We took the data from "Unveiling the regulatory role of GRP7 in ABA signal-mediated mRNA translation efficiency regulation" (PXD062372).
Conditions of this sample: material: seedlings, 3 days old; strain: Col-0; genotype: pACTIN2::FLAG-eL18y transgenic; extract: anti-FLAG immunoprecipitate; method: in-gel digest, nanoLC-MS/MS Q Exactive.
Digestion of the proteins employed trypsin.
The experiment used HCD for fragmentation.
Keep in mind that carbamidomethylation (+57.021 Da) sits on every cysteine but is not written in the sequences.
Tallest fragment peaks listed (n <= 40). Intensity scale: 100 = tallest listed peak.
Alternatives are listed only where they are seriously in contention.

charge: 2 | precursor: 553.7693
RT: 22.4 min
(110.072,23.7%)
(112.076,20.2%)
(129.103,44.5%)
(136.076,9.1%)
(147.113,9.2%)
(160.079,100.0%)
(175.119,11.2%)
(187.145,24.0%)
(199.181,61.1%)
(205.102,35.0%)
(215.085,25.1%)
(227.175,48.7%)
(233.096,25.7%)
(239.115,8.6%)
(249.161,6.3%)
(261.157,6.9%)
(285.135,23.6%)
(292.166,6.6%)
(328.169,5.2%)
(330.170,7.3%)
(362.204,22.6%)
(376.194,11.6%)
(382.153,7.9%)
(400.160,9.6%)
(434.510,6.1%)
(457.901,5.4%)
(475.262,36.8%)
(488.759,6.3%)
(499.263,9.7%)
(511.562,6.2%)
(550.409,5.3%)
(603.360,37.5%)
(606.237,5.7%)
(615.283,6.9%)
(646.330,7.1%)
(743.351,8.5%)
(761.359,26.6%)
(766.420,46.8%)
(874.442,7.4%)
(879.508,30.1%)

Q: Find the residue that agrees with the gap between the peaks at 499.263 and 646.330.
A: Observed difference: 147.067. Matching residue: phenylalanine (F). Residue mass: 147.068.

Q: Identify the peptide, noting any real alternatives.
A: MTLDFHTNK, probability 99%

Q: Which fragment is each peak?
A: {"y1": 147.11, "y2": 261.16, "y3": 362.20, "y4": 499.26, "y5": 646.33, "y6": 761.36, "y7": 874.44, "b2": 233.10, "y1-18": 129.10, "y6-18": 743.35, "b2-18": 215.09, "b3-18": 328.17, "a2": 205.10, "int DFH": 400.16, "immonium H": 110.07}
Apparently also in the isolation window: LLIYKVSNR [z=2] - y1 175.12, b2 227.18, y3 376.19, y4 475.26, y5 603.36, y6 766.42, y7 879.51